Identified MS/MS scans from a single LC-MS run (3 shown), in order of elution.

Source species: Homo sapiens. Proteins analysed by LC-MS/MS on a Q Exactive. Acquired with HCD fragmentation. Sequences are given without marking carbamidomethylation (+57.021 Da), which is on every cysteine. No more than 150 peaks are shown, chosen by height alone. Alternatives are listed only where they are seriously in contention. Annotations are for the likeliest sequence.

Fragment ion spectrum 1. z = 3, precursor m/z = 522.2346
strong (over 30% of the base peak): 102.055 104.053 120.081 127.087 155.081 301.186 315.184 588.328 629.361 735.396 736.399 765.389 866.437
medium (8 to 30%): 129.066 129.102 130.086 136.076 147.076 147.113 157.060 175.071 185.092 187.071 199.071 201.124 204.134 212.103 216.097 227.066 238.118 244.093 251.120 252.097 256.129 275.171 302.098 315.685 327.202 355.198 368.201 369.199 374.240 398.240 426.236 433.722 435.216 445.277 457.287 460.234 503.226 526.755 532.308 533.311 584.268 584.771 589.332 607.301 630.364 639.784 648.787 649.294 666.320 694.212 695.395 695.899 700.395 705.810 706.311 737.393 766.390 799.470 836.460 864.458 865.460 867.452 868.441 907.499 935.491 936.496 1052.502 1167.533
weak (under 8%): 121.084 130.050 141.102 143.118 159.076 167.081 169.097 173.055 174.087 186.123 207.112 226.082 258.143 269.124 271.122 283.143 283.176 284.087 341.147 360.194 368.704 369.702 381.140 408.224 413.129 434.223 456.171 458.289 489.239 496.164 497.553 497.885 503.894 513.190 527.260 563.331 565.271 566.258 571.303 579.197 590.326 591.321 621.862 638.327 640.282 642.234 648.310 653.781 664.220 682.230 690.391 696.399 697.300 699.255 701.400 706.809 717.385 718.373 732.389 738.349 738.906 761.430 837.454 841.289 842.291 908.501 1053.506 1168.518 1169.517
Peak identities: 102.055 [Imm-E] | 104.053 [Imm-M] | 120.081 [Imm-F] | 121.084 [Imm-F M+1] | 127.087 [a(2)] | 129.102 [y(1)-H2O] | 130.086 [y(1)-NH3] | 147.113 [y(1)] | 155.081 [b(2)] | 159.076 [int. GE-CO] | 173.055 [int. DG] | 186.123 [y(2)-H2O] | 187.071 [int. GE] | 204.134 [y(2)] | 212.103 [int. PN] | 216.097 [int. NE-CO] | 226.082 [int. NE-H2O] | 244.093 [int. NE] | 252.097 [b(3)-NH3] | 269.124 [b(3)] | 283.176 [y(3)-H2O] | 284.087 [int. EDG-H2O] | 301.186 [y(3)] | 302.098 [int. EDG] | 341.147 [int. PNE] | 368.201 [y(6)++] | 368.704 [y(6)++ M+1] | 381.140 [b(4)-NH3] | 433.722 [y(7)++] | 434.223 [y(7)++ M+1] | 435.216 [int. FMR] | 456.171 [int. PNED] | 457.287 [y(4)] | 458.289 [y(4) M+1] | 489.239 [y(8)-H2O++] | 496.164 [b(5)-NH3] | 503.226 [y(13)+++] | 513.190 [b(5)] | 526.755 [y(9)++] | 527.260 [y(9)++ M+1] | 566.258 [int. MFMR] | 571.303 [y(5)-NH3] | 584.268 [y(10)++] | 584.771 [y(10)++ M+1] | 588.328 [y(5)] | 589.332 [y(5) M+1] | 639.784 [y(11)-H2O++] | 640.282 [y(11)-H2O++ M+1] | 642.234 [int. PNEDGE] | 648.787 [y(11)++] | 649.294 [y(11)++ M+1] | 682.230 [b(7)-NH3] | 697.300 [y(12)-NH3++] | 699.255 [b(7)] | 705.810 [y(12)++] | 706.311 [y(12)++ M+1] | 706.809 [y(12)++ M+2] | 718.373 [y(6)-NH3] | 735.396 [y(6)] | 736.399 [y(6) M+1] | 866.437 [y(7)] | 1052.502 [y(9)] | 1053.506 [y(9) M+1] | 1167.533 [y(10)]
Sequence: GPNEDGEMFMRPGK
Probability: 0.99
Lower-ranked matches: n/a
Monoisotopic mass: 1563.6810 Da
Protein's organism: Homo sapiens
Precursor neutral mass: 1563.682 Da
Further peaks fit a co-eluting peptide: SSFSRTVVAPSAVAGK, 3+, precursor 521.95. Ions: 175.071 [b(2)] | 275.171 [y(3)] | 374.240 [y(4)] | 445.277 [y(5)] | 532.308 [y(6)] | 565.271 [b(5)] | 629.361 [y(7)] | 666.320 [b(6)] | 700.395 [y(8)] | 765.389 [b(7)] | 799.470 [y(9)] | 864.458 [b(8)] | 935.491 [b(9)]

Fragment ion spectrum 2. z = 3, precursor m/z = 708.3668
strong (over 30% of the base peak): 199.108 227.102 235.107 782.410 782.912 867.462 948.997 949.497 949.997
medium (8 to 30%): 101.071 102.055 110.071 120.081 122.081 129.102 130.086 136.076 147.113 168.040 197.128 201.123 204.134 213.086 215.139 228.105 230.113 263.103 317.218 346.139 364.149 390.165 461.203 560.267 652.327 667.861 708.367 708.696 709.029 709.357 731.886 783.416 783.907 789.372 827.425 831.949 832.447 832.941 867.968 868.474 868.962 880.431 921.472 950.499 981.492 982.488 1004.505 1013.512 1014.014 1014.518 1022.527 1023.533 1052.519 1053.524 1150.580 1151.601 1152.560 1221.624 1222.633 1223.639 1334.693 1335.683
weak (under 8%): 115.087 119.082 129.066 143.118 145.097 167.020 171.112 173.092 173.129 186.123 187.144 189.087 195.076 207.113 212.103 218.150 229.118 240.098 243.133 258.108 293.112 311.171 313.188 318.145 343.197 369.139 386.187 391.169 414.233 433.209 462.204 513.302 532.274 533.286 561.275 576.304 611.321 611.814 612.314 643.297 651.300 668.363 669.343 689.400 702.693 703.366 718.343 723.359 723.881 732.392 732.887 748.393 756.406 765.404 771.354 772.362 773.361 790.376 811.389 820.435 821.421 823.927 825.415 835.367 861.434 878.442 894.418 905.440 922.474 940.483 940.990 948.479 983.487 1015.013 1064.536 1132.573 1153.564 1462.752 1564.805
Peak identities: 101.071 [Imm-Q] | 102.055 [Imm-E] | 129.102 [y(1)-H2O] | 130.086 [y(1)-NH3] | 136.076 [Imm-Y] | 143.118 [int. AV-CO] | 147.113 [y(1)] | 171.112 [int. AV] | 173.129 [int. VT-CO] | 186.123 [y(2)-H2O] | 199.108 [a(2)] | 201.123 [int. VT] | 204.134 [y(2)] | 207.113 [int. YA-CO] | 212.103 [int. TQ-H2O] | 215.139 [int. EL-CO] | 227.102 [b(2)] | 228.105 [b(2) M+1] | 230.113 [int. TQ] | 235.107 [int. YA] | 243.133 [int. EL] | 293.112 [int. EY] | 313.188 [int. QLA] | 317.218 [y(3)] | 343.197 [int. TQL] | 346.139 [int. EYA-H2O] | 364.149 [int. EYA] | 390.165 [b(3)] | 391.169 [b(3) M+1] | 414.233 [int. TQLA] | 433.209 [a(4)] | 461.203 [b(4)] | 462.204 [int. QTTM] | 532.274 [a(5)] | 533.286 [y(5)] | 560.267 [b(5)] | 561.275 [b(5) M+1] | 611.321 [y(11)++] | 643.297 [b(6)-H2O] | 667.861 [y(12)++] | 668.363 [y(12)++ M+1] | 689.400 [y(6)] | 702.693 [parent-NH3+++] | 708.367 [parent+++] | 708.696 [parent+++ M+1] | 709.029 [parent+++ M+2] | 723.359 [y(13)-NH3++] | 731.886 [y(13)++] | 732.392 [y(13)++ M+1] | 771.354 [b(7)-H2O] | 772.362 [b(7)-H2O M+1] | 773.361 [b(7)-H2O M+2] | 782.410 [y(14)++] | 782.912 [y(14)++ M+1] | 783.416 [y(14)++ M+2] | 789.372 [b(7)] | 790.376 [b(7) M+1] | 820.435 [y(7)] | 831.949 [y(15)++] | 832.447 [y(15)++ M+1] | 832.941 [y(15)++ M+2] | 867.462 [y(16)++] | 867.968 [y(16)++ M+1] | 868.474 [y(16)++ M+2] | 921.472 [y(8)] | 922.474 [y(8) M+1] | 940.483 [y(17)-NH3++] | 940.990 [y(17)-NH3++ M+1] | 948.997 [y(17)++] | 949.497 [y(17)++ M+1] | 949.997 [y(17)++ M+2] | 950.499 [y(17)++ M+3] | 1004.505 [y(9)-H2O] | 1013.512 [y(18)++] | 1014.014 [y(18)++ M+1] | 1014.518 [y(18)++ M+2] | 1015.013 [y(18)++ M+3] | 1022.527 [y(9)] | 1023.533 [y(9) M+1] | 1132.573 [y(10)-H2O] | 1150.580 [y(10)] | 1221.624 [y(11)] | 1222.633 [y(11) M+1] | 1223.639 [y(11) M+2] | 1334.693 [y(12)] | 1462.752 [y(13)]
Sequence: PEYAVTQLAQTTMRSELGK
Probability: 0.99
Lower-ranked matches: n/a
Monoisotopic mass: 2122.0729 Da
Protein's organism: Homo sapiens
Precursor neutral mass: 2122.079 Da

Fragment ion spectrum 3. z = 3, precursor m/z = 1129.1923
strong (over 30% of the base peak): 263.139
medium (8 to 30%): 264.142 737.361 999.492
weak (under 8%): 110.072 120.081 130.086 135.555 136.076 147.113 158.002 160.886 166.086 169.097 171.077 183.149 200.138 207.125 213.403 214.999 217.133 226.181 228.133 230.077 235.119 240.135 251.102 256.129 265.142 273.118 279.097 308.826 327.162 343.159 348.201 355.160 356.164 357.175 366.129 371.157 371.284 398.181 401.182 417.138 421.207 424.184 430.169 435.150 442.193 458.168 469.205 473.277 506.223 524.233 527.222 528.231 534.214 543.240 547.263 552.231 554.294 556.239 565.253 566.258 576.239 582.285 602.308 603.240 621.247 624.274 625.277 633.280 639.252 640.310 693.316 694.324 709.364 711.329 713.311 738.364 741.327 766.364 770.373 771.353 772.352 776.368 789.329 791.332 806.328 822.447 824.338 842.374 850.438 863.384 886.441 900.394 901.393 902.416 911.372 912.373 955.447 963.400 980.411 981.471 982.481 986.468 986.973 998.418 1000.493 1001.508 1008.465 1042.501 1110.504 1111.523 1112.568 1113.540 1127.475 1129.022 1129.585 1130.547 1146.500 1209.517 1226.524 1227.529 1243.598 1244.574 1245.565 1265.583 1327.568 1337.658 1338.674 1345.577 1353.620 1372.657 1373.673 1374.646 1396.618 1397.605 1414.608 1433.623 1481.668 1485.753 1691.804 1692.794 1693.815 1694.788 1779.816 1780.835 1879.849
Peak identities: 110.072 [Imm-H] | 120.081 [Imm-F] | 136.076 [Imm-Y] | 166.086 [y(1)] | 169.097 [int. PA] | 200.138 [int. NI-CO] | 207.125 [int. PH-CO] | 228.133 [int. NI] | 230.077 [int. DN] | 235.119 [int. PH] | 240.135 [int. PAA] | 251.102 [a(2)] | 256.129 [int. SPA] | 263.139 [y(2)] | 264.142 [y(2) M+1] | 265.142 [y(2) M+2] | 273.118 [int. SGQ] | 279.097 [b(2)] | 343.159 [int. DNI] | 348.201 [int. LPH] | 355.160 [int. PAAD] | 356.164 [int. PAAD M+1] | 357.175 [int. NIE] | 366.129 [b(3)] | 398.181 [int. PHY] | 421.207 [int. SSFV] | 430.169 [int. HYE] | 435.150 [b(4)-H2O] | 469.205 [int. PAADN] | 473.277 [y(4)] | 524.233 [a(5)] | 527.222 [int. PHYE] | 534.214 [b(5)-H2O] | 552.231 [b(5)] | 582.285 [int. PAADNI] | 621.247 [b(6)-H2O] | 624.274 [int. PHYEP] | 625.277 [int. PHYEP M+1] | 737.361 [int. PHYEPI] | 738.364 [int. PHYEPI M+1] | 806.328 [b(8)-H2O] | 824.338 [b(8)] | 911.372 [b(9)] | 912.373 [b(9) M+1] | 981.471 [y(8)-H2O] | 982.481 [y(8)-H2O M+1] | 999.492 [y(8)] | 1000.493 [y(8) M+1] | 1112.568 [y(9)] | 1127.475 [b(11)-H2O] | 1226.524 [b(12)-H2O] | 1227.529 [b(12)-H2O M+1] | 1327.568 [b(13)-H2O] | 1345.577 [b(13)] | 1372.657 [y(11)] | 1414.608 [b(14)-H2O] | 1485.753 [y(12)]
Sequence: YDSSVSGQSSFVTSPAADNIEMLPHYEPIPF
Probability: 0.90
Lower-ranked matches: n/a
Monoisotopic mass: 3384.5496 Da
Protein's organism: Homo sapiens
Precursor neutral mass: 3384.555 Da